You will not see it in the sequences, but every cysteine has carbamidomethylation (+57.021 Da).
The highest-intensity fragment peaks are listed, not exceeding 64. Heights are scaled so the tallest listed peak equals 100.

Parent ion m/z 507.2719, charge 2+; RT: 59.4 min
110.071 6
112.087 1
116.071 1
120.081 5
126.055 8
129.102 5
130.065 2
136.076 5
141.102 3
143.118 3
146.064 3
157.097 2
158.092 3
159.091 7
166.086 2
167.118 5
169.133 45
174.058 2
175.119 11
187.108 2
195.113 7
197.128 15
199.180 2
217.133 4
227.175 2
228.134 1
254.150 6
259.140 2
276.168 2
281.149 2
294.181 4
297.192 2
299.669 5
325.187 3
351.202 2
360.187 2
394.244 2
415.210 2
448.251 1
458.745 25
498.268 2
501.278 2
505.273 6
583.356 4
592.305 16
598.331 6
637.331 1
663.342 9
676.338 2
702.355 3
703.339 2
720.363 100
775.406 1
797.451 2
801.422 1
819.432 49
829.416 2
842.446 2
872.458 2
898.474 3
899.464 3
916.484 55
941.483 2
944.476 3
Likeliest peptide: PPVGASGATTR [very strong]
PTMs: none
Molecular formula: C42H72N14O15
Precursor mass error: -0.9 ppm
Explained intensity: 80%
Backbone bonds with an ion: 10 of 10
Organism: Bos taurus
Order not shown by the fragments: none
Assignments:
110.071 6 none
112.087 1 Imm-R-NH3
116.071 1 none
120.081 5 none
126.055 8 none
129.102 5 int. VG-CO
130.065 2 none
136.076 5 none
141.102 3 none
143.118 3 none
146.064 3 none
157.097 2 int. VG
158.092 3 y1-NH3
159.091 7 none
166.086 2 none
167.118 5 a2
169.133 45 int. PV-CO
174.058 2 none
175.119 11 y1
187.108 2 none
195.113 7 b2
197.128 15 int. PV
199.180 2 none
217.133 4 none
227.175 2 none
228.134 1 int. VGA
254.150 6 int. PVG
259.140 2 y2-NH3
276.168 2 y2
281.149 2 none
294.181 4 b3
297.192 2 none
299.669 5 none
325.187 3 int. PVGA
351.202 2 b4
360.187 2 y3-NH3
394.244 2 none
415.210 2 none
448.251 1 y4
458.745 25 y10 2+
498.268 2 precursor-H2O 2+
501.278 2 none
505.273 6 y5
583.356 4 none
592.305 16 y6
598.331 6 none
637.331 1 b8
663.342 9 y7
676.338 2 none
702.355 3 y8-H2O
703.339 2 y8-NH3
720.363 100 y8
775.406 1 none
797.451 2 none
801.422 1 y9-H2O
819.432 49 y9
829.416 2 none
842.446 2 none
872.458 2 none
898.474 3 y10-H2O
899.464 3 y10-NH3
916.484 55 y10
941.483 2 none
944.476 3 none

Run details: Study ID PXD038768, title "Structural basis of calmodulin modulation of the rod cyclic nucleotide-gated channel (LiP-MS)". Taxonomy: Bos taurus. Conditions of this sample: material: rod outer segment membranes. Cleavage enzyme: trypsin. The instrument was Orbitrap Exploris 480, and the fragmentation method was HCD.